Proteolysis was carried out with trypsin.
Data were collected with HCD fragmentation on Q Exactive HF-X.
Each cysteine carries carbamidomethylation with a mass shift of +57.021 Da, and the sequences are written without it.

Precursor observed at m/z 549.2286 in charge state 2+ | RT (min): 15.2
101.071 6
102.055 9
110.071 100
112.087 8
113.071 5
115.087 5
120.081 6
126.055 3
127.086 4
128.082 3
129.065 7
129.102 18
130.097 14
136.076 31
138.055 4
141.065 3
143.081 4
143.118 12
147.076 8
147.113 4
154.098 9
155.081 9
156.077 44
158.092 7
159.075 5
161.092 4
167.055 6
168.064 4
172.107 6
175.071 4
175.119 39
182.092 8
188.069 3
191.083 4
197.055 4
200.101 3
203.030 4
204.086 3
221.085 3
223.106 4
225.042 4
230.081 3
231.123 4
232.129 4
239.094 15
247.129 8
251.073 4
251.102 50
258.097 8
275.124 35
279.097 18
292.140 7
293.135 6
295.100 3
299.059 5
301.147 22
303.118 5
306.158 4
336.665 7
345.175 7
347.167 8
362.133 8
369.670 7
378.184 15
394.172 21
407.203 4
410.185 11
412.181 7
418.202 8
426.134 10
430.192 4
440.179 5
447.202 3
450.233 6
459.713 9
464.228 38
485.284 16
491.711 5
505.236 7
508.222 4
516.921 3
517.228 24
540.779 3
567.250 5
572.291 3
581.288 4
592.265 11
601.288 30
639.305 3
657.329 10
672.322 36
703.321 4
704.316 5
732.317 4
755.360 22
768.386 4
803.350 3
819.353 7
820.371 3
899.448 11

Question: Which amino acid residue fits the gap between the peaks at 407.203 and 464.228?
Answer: Spacing 57.025 -> glycine (G), residue mass 57.021.

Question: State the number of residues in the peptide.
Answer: 9 amino acid residues.

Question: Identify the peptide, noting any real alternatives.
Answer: DYM[Oxidation]AHGTMR, 99%

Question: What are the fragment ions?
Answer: 110.07 = imm. H | 251.10 = a2 | 175.12 = y1 | 464.23 = y4 | 672.32 = y6 | 136.08 = imm. Y | 601.29 = y5 | 517.23 = prec-CH4SO(2+) | 755.36 = y7-CH4SO | 301.15 = y5(2+) | 279.10 = b2 | 378.18 = y7-CH4SO(2+) | 410.19 = y7(2+) | 426.13 = b3 | 459.71 = y8-CH4SO(2+) | 362.13 = b3-CH4SO | 112.09 = imm. R-NH3 | 158.09 = y1-NH3 | 819.35 = y7 | 336.67 = y6(2+) | 292.14 = y5-H2O(2+) | 159.08 = internal GT | 491.71 = y8(2+) | 407.20 = y3 | 306.16 = y2 | 141.07 = internal GT-H2O | 447.20 = y4-NH3

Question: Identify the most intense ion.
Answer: m/z: 110.071 | Ion: imm. H | Description: the immonium ion of histidine

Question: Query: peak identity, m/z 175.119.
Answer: m/z 175.119 represents y1, namely the last residue (R), charge 1+.

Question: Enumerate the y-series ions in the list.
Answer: y1, y2, y3, y4, y5, y6, y7 and y8.

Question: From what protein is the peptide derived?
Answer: Receptor-like protein kinase FERONIA (FER, Q9SCZ4), residues 611 to 619; it is shared, with other genes numbering 5.